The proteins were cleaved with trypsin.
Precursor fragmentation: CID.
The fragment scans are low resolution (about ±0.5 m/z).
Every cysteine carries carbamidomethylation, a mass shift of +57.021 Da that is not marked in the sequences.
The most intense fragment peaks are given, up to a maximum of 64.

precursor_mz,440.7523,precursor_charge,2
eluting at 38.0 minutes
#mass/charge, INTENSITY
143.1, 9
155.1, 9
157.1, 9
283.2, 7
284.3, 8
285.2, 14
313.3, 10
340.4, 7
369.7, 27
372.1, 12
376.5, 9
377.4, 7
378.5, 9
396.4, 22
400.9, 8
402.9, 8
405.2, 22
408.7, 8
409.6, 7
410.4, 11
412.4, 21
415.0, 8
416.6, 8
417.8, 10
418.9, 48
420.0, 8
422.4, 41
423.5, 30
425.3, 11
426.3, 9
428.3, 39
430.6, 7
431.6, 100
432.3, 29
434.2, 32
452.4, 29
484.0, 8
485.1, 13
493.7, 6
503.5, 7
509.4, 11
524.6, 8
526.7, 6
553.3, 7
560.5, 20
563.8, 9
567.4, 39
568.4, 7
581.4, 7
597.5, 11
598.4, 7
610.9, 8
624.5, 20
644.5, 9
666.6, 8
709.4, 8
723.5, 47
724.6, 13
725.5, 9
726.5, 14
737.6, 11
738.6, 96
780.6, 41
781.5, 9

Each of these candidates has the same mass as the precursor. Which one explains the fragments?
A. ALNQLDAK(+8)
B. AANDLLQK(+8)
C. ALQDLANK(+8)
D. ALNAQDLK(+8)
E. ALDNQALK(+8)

Answer: B, AANDLLQK(+8).

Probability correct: 0.99
Fragment annotation:
- y(1), 155.1
- y(2), 283.2
- y(3), 396.4
- y(4), 509.4
- y(5), 624.5
- y(6), 738.6
- b(2), 143.1
- b(4), 372.1
- b(6), 598.4
- b(7), 726.5
- b(6)-17, 581.4
- b(7)-17, 709.4
- precursor-18(2+), 431.6